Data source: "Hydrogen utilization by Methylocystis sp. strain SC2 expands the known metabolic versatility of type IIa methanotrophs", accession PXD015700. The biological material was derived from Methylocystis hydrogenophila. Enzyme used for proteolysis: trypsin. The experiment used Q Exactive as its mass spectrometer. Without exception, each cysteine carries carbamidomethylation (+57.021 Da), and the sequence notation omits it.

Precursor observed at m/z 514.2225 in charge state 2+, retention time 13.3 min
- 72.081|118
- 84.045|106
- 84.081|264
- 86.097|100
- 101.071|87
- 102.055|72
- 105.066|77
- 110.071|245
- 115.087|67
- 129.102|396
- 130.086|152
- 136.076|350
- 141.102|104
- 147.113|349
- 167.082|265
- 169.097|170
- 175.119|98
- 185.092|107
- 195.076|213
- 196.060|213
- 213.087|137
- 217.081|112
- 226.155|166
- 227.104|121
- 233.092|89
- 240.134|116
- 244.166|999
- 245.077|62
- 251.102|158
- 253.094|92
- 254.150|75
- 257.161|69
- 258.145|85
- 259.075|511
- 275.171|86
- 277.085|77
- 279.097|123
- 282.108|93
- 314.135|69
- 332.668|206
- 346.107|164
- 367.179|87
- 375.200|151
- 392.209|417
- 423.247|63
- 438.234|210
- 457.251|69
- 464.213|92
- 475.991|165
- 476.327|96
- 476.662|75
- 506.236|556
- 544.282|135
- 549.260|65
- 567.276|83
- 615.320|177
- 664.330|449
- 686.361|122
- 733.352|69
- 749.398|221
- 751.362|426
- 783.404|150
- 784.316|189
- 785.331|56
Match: EM[Oxidation]SPEYQK
ID confidence: almost certain
Next best: none
Modifications: oxidation on M2
Observed mass: 1026.430 Da
Annotation: 147.11 is y1; 275.17 is y2; 438.23 is y3; 567.28 is y4; 664.33 is y5; 332.67 is y5^2+; 751.36 is y6; 277.09 is b2; 129.10 is y1-18; 130.09 is y1-17; 257.16 is y2-18; 258.15 is y2-17; 733.35 is y6-18; 367.18 is y6-18^2+; 213.09 is b2-64; 259.08 is b2-18; 346.11 is b3-18; 102.06 is a1; 314.14 is int(SPE); 84.05 is Imm-E-18; 84.08 is Imm-K-17; 101.07 is Imm-Q; 136.08 is Imm-Y